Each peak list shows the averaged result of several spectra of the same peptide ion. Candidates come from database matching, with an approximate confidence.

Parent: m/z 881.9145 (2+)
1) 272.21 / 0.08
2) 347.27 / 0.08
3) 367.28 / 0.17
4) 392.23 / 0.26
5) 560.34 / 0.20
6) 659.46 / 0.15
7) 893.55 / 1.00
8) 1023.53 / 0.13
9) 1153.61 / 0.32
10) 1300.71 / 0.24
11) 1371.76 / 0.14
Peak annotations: y_2+ = 272.21; b_3+ = 392.23; y_5+ = 560.34; y_6+ = 659.46; y_8+ = 893.55; y_10+ = 1153.61; y_11+ = 1300.71; y_12+ = 1371.76
Possible sequences:
- DLYAFMEPHVSSNPR (confident)
Formula: C78H115N21O24S
Intensity explained: 86%

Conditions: This one is from Zea mays. Peptides were fragmented with HCD. Fragments were measured at unit resolution, so match them within 0.5 m/z.